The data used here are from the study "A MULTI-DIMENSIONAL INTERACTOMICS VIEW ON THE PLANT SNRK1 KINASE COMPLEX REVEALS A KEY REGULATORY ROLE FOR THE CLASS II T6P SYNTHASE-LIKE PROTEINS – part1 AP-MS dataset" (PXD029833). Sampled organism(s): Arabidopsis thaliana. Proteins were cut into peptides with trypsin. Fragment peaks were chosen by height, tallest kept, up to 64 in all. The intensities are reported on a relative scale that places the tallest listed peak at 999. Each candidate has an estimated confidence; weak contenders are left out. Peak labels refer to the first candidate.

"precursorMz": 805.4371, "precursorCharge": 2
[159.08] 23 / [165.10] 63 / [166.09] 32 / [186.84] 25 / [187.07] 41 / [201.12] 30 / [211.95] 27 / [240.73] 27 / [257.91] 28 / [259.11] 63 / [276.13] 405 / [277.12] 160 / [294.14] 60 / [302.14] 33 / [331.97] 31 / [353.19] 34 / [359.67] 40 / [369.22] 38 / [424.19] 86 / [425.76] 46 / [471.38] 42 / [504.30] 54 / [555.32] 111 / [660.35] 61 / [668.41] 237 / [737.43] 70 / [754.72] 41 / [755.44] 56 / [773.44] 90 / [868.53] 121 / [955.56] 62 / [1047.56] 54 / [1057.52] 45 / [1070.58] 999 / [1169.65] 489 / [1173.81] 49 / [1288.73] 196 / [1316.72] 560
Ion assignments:
internal EG-CO 159.08
y1 166.09
internal EG 187.07
internal IS 201.12
y2-H2O 276.13
y2-NH3 277.12
y2 294.14
internal SDV 302.14
b7-H2O(2+) 369.22
y3-NH3 424.19
b8-H2O(2+) 425.76
b5 555.32
b6 668.41
b7-H2O 737.43
b7 755.44
b8 868.53
b9 955.56
b10 1070.58
b11 1169.65
a12 1288.73
b12 1316.72
Best candidate: RVEGIISLSDVFQF
Confidence in the match: 99%
Modifications: none | Molecular formula: C74H116N18O22 | Precursor error: +5.3 ppm